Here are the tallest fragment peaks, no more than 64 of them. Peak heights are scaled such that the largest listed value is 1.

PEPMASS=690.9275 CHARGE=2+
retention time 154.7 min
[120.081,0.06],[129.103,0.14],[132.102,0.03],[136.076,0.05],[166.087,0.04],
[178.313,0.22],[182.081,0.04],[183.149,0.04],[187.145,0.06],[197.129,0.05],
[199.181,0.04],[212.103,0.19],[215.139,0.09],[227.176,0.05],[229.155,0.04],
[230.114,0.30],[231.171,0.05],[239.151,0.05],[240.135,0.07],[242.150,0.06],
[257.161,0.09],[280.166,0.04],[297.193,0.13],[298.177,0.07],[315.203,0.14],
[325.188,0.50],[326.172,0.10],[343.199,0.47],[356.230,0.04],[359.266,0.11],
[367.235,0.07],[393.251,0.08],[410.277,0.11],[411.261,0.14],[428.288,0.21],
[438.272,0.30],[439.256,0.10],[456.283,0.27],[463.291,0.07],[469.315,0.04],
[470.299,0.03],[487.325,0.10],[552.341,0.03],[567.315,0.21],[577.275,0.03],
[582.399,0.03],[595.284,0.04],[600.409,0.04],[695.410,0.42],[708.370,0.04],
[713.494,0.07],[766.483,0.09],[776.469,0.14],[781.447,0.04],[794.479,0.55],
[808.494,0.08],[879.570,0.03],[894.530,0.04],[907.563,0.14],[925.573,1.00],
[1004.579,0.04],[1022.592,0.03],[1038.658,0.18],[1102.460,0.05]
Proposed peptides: {"GATLLPDLIQKVL": "high, 99%"}
Chemical formula: C64H113N15O18; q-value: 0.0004; Taxon: Homo sapiens; Order not fixed by the main ion series: G1-T3, P6-D7
Peak assignments:
925.57,y8
325.19,b4-H2O
343.20,b4
695.41,PDLIQK internal
230.11,b3
438.27,b5-H2O
456.28,b5
567.32,PDLIQ internal
428.29,a5
212.10,b3-H2O
1038.66,y9
907.56,y8-H2O
315.20,a4
359.27,y3
487.33,y4
326.17,LPD internal
439.26,LLPD internal
257.16,QK internal
215.14,TL internal
463.29,y8++
713.49,y6
187.15,TL-CO internal
242.15,IQ internal
231.17,y2
197.13,TL-H2O internal
227.18,LL internal
199.18,LL-CO internal
781.45,b8
469.32,y4-H2O
894.53,b9
356.23,QKV internal
600.41,y5
1004.58,b10-H2O
132.10,y1
470.30,y4-NH3
1022.59,b10

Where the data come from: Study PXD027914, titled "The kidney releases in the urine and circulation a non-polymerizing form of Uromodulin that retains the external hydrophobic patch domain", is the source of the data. The sample is from Homo sapiens. The sample was digested using chymotrypsin. Peptide fragmentation: HCD.